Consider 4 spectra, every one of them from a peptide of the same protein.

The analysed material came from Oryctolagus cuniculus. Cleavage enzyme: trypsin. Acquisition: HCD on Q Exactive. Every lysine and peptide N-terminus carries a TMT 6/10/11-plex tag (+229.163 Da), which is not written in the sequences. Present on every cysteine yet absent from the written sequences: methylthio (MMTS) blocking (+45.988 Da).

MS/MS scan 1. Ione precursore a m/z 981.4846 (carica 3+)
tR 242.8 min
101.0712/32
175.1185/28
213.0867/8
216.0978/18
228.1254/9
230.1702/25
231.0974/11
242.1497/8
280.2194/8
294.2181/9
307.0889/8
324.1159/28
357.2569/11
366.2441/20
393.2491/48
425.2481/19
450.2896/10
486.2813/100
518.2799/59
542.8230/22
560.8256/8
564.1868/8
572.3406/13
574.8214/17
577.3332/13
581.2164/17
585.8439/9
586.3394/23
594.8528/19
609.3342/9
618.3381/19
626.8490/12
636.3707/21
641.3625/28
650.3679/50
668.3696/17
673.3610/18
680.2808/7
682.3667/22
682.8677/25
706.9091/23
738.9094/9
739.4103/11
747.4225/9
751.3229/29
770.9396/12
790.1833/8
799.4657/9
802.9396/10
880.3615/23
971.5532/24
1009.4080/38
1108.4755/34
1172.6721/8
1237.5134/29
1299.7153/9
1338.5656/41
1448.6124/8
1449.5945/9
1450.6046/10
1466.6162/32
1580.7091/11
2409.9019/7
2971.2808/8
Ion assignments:
* 101.0712 = imm Q
* 175.1185 = y1+
* 213.0867 = int(TE-H2O)
* 216.0978 = int(SQ)
* 230.1702 = tag ion
* 231.0974 = int(TE)
* 242.1497 = int(QL)
* 294.2181 = b1++
* 307.0889 = y2-NH3+
* 324.1159 = y2+
* 425.2481 = b3++
* 518.2799 = b5++
* 564.1868 = y4-NH3+
* 574.8214 = b6++
* 581.2164 = y4+
* 609.3342 = b7-H2O++
* 618.3381 = b7++
* 673.3610 = b8-H2O++
* 680.2808 = y5+
* 682.3667 = b8++
* 682.8677 = b8++ iso1
* 738.9094 = b9++
* 739.4103 = b9++ iso1
* 751.3229 = y6+
* 802.9396 = b10++
* 880.3615 = y7+
* 971.5532 = b5-CH4SO+
* 1009.4080 = y8+
* 1108.4755 = y9+
* 1237.5134 = y10+
* 1338.5656 = y11+
* 1448.6124 = y12-H2O+
* 1449.5945 = y12-NH3+
* 1450.6046 = y12-NH3+ iso1
* 1466.6162 = y12+
Sequence: KM[+15.9949]DADLSQLQTEVEEAVQECR (prob. 0.99)

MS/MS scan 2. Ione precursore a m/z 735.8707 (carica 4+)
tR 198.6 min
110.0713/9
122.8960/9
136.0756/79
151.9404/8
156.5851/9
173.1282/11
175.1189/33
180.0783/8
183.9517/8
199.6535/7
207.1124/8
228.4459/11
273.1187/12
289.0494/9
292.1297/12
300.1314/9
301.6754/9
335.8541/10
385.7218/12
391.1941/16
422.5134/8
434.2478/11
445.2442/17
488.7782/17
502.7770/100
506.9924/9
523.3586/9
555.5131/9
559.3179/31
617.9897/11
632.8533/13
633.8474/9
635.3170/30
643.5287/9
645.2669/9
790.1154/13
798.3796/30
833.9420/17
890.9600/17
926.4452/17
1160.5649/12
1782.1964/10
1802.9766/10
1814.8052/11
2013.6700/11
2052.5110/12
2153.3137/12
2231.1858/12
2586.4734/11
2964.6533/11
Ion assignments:
* 110.0713 = imm H
* 136.0756 = imm Y
* 175.1189 = y1+
* 273.1187 = y2-NH3+
* 292.1297 = int(YQ)
* 301.6754 = b3++
* 385.7218 = b5++
* 391.1941 = y3+
* 434.2478 = b6++
* 502.7770 = b7++
* 559.3179 = b8++
* 617.9897 = b15+++
* 632.8533 = b9++
* 635.3170 = y5+
* 798.3796 = y6+
* 833.9420 = b13++
* 890.9600 = b14++
* 926.4452 = y7+
Sequence: RSEAPPHIFSISDNAYQYMLTDR (prob. 0.99)

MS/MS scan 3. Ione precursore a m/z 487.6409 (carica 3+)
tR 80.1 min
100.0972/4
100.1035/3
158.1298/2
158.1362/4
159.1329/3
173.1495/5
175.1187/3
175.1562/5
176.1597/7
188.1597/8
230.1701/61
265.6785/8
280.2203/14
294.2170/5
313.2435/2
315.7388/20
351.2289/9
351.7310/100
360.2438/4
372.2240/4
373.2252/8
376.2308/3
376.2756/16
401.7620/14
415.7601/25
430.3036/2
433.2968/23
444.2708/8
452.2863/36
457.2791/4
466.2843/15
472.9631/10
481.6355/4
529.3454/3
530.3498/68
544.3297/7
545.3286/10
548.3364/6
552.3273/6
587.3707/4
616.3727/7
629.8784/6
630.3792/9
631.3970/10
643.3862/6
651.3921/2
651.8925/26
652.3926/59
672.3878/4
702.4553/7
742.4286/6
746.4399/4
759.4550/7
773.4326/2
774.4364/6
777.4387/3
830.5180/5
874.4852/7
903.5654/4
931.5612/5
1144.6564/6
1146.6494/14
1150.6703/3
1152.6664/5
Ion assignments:
* 230.1701 = tag ion
* 265.6785 = y3++
* 294.2170 = b1++
* 351.7310 = b2++
* 376.2756 = y1+
* 415.7601 = b3++
* 433.2968 = y2+
* 457.2791 = b4-H2O++
* 466.2843 = b4++
* 481.6355 = parent-H2O+++
* 530.3498 = y3+
* 631.3970 = y4+
* 702.4553 = b2+
* 742.4286 = y5-NH3+
* 759.4550 = y5+
* 830.5180 = b3+
* 874.4852 = y6+
* 903.5654 = a4+
* 931.5612 = b4+
Sequence: KDQTPGK (prob. 0.99)

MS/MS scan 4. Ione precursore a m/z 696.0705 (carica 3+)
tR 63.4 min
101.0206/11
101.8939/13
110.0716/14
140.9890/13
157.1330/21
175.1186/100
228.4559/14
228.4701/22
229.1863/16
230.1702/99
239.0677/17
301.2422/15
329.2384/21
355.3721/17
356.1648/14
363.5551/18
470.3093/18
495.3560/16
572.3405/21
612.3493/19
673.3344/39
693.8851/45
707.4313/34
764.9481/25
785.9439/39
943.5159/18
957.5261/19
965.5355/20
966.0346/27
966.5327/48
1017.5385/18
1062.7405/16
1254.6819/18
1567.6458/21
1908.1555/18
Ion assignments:
* 175.1186 = y1+
* 230.1702 = tag ion
* 301.2422 = a1+
* 329.2384 = b1+
* 572.3405 = b6++
* 673.3344 = b4+
* 693.8851 = b8++
* 707.4313 = y10++
* 764.9481 = y11++
* 785.9439 = b10++
* 943.5159 = y8+
Sequence: VNDDLKENIAIVER (prob. 0.99)

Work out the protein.
Myosin-7 (MYH7, G1TW48).